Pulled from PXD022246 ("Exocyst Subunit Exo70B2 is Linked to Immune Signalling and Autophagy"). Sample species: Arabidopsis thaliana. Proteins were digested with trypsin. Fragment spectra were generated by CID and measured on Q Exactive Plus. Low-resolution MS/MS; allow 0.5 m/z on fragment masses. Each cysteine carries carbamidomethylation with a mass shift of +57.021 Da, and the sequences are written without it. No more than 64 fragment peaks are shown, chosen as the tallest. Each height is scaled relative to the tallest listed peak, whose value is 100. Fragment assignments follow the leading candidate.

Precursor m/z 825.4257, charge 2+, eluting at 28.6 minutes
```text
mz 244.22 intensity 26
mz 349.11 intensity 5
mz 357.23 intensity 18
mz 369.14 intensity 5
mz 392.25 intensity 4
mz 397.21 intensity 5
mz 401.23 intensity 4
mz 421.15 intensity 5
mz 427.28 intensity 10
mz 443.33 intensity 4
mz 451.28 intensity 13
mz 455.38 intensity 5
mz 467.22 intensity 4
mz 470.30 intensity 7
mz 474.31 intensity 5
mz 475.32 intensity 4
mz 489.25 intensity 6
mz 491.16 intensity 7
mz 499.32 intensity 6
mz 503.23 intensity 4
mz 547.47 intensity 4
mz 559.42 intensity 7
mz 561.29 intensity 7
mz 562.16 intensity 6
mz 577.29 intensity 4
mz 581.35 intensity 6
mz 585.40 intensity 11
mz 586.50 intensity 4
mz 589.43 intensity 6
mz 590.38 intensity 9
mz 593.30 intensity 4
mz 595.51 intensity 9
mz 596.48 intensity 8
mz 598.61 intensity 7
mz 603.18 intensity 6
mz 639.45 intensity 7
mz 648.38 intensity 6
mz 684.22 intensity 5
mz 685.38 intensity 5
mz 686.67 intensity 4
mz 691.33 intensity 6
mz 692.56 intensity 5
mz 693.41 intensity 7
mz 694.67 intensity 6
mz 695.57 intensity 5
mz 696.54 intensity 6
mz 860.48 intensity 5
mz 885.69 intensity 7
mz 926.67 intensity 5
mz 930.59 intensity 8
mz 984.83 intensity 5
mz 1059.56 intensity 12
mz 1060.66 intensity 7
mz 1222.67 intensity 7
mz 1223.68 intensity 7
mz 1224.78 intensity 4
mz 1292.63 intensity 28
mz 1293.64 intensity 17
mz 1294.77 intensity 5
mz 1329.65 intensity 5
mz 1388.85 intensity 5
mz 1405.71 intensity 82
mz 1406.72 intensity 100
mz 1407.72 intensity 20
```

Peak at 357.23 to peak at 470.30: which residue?
Observed difference: 113.07. Matching residue: leucine or isoleucine (L/I). Residue mass: 113.08.

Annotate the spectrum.
| m/z | ion |
|---|---|
| 244.22 | y2 +PK |
| 357.23 | y3 +I |
| 470.30 | y4 +L |
| 585.40 | y5 +D |
| 860.48 | y7 +M[+15.9949]Q |
| 1223.68 | y10 +YEA |
| 427.28 | b4 |
| 590.38 | b5 +Y |
| 1406.72 | b12 |
| 1388.85 | b12-H2O |
| 691.33 | a6 |
| 586.50 | y5 isotope |
| 1224.78 | y10 isotope |
| 1407.72 | b12 isotope |

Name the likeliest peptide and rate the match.
VVDLYEAM[+15.9949]QDLIPK (confident)